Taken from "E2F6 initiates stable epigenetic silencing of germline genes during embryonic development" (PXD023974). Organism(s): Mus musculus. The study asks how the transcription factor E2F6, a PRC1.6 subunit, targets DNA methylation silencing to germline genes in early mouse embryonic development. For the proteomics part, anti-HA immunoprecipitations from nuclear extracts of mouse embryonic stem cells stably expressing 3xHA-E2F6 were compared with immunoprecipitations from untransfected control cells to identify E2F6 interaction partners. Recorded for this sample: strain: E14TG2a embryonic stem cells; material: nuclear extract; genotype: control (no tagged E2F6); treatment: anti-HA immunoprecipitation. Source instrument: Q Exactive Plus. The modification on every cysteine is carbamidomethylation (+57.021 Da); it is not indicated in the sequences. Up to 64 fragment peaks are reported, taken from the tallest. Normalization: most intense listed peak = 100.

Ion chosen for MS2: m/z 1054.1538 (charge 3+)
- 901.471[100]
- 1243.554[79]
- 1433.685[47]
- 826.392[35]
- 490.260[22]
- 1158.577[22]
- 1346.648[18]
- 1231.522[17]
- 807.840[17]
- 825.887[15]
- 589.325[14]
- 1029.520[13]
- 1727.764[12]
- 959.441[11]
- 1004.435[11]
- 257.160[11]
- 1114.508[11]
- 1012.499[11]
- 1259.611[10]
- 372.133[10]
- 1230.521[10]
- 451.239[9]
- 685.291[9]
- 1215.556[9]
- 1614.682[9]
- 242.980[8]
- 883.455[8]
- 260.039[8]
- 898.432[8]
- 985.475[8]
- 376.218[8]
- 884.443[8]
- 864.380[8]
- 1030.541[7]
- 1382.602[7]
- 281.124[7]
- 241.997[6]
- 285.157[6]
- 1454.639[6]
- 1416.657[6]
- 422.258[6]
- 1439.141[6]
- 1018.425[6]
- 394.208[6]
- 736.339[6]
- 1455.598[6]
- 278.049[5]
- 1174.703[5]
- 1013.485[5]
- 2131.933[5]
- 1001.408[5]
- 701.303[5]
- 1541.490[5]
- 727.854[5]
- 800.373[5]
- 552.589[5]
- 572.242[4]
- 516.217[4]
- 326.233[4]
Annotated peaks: 376.218 [y3]; 490.260 [y4]; 589.325 [y5]; 901.471 [y8]; 451.239 [y8^2]; 1029.520 [y9]; 1158.577 [y10]; 1259.611 [y11]; 1346.648 [y12]; 1433.685 [y13]; 959.441 [y17^2]; 285.157 [b4]; 898.432 [b10]; 985.475 [b11]; 1114.508 [b12]; 1243.554 [b13]; 1454.639 [b15]; 1614.682 [b16]; 807.840 [b16^2]; 1727.764 [b17]; 864.380 [b17^2]; 2131.933 [b21]; 257.160 [y2-H2O]; 394.208 [y7-NH3^2]; 883.455 [y8-H2O]; 884.443 [y8-NH3]; 1012.499 [y9-NH3]; 1416.657 [y13-NH3]; 1215.556 [a13]; 372.133 [internal PNC]; 572.242 [internal PNCIS]
Peptide candidates:
- GAGVLDGRGDSEEPNCISSTEQPSQVNTQK, confident
PTMs: only the fixed ones
Theoretical neutral mass: 3159.4375 Da
Mass error: +0.7 ppm
Share of listed intensity explained: 70%
Backbone bonds with an ion: 16 of 29
From protein: Shugoshin 2A (Sgo2a, Q7TSY8)
Location: 428-457
Organism: Mus musculus
Observed mass: 3159.440 Da
Order taken from the database: G1-V4, L5-D10, P14-N15, P23-Q25, T28-K30